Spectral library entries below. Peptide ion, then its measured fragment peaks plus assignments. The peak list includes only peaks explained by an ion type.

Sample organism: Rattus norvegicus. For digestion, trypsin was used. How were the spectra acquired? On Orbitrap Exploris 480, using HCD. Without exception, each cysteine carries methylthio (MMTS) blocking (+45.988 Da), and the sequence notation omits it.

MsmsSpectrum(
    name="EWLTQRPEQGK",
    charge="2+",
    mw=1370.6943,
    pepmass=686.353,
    mz_array=[129.102,130.086,147.113,204.134,288.134,298.118,316.129,332.194,411.202,472.247,528.794,558.288,621.834,677.347,714.394,814.422,825.420,842.456,926.464,943.496,1040.512,1056.581],
    intensity_array=[41,12,31,19,31,21,35,6,7,8,21,36,19,100,13,11,7,17,7,59,11,47],
    annotation=["y(1)-H2O+","y(1)-NH3+","y(1)+","y(2)+","a(2)+","b(2)-H2O+","b(2)+","y(3)+","b(3)-H2O+","y(8)++","y(9)++","y(5)+","y(10)++","precursor-H2O++","y(6)+","b(6)+","y(7)-NH3+","y(7)+","y(8)-NH3+","y(8)+","b(8)+","y(9)+"]
)
Confidence: 99%

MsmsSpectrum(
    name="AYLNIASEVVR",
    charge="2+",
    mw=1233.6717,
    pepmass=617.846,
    mz_array=[136.076,157.133,175.119,185.129,200.138,207.113,228.134,235.108,249.160,277.156,341.219,348.191,391.195,462.234,502.300,575.319,589.330,660.368,773.450,887.494,1000.576],
    intensity_array=[31,7,15,12,12,51,26,41,6,4,4,12,6,11,5,8,34,100,37,70,34],
    annotation=["imm. Y","internal-IA-CO","y(1)+","internal-IA","internal-LN-CO","a(2)+","internal-LN","b(2)+","internal-YL-CO","internal-YL","internal-LNI","b(3)+","internal-YLN","b(4)+","y(4)+","b(5)+","y(5)+","y(6)+","y(7)+","y(8)+","y(9)+"]
)
Confidence: 99%

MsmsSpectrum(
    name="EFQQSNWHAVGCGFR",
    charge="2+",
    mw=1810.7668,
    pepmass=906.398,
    mz_array=[110.071,175.119,249.122,387.163,405.176,585.224,684.297,755.329,759.342,759.813,768.332,841.874,892.389,897.387,1039.440,1057.447,1078.474,1128.474,1192.512,1227.535,1279.546,1407.595],
    intensity_array=[12,25,7,12,8,42,26,38,100,12,16,7,46,42,7,9,18,9,17,9,33,18],
    annotation=["imm. H","y(1)+","a(2)+","b(3)-H2O+","b(3)+","y(5)+","y(6)+","y(7)+","y(13)-H2O++","y(13)-NH3++","y(13)++","y(14)++","y(8)+","precursor-H2O++","b(8)-H2O+","b(8)+","y(9)+","b(9)+","y(10)+","b(10)+","y(11)+","y(12)+"]
)
Confidence: 99%

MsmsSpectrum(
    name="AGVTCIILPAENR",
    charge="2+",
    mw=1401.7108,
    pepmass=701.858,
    mz_array=[175.119,183.113,201.123,223.057,228.134,240.134,251.052,258.143,263.090,289.161,311.171,329.182,364.135,450.182,460.165,477.219,478.174,489.236,563.268,569.270,573.252,586.293,591.262,676.353,686.338,699.378,704.351,812.462,925.544,1074.543,1175.589],
    intensity_array=[7,5,7,3,10,4,7,6,3,9,9,12,9,5,8,6,11,2,8,6,5,100,13,3,3,64,8,91,34,39,22],
    annotation=["y(1)+","internal-VT-H2O","internal-VT","internal-TC-CO","b(3)+","internal-GVT-H2O","internal-TC","internal-GVT","internal-CI","y(2)+","b(4)-H2O+","b(4)+","internal-TCI","a(5)+","b(5)-H2O+","internal-TCII","b(5)+","y(4)+","a(6)+","y(5)-NH3+","b(6)-H2O+","y(5)+","b(6)+","a(7)+","b(7)-H2O+","y(6)+","b(7)+","y(7)+","y(8)+","y(9)+","y(10)+"]
)
Confidence: 90%

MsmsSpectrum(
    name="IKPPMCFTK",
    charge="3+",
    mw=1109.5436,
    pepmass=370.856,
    mz_array=[120.081,129.102,130.086,147.113,248.160,395.232,435.188,499.239,544.226,675.270,772.318,869.377],
    intensity_array=[27,100,22,35,21,8,20,6,23,6,23,13],
    annotation=["imm. F","y(1)-H2O+","y(1)-NH3+","y(1)+","y(2)+","y(3)+","y(7)++","y(8)++","y(4)+","y(5)+","y(6)+","y(7)+"]
)
Confidence: 99%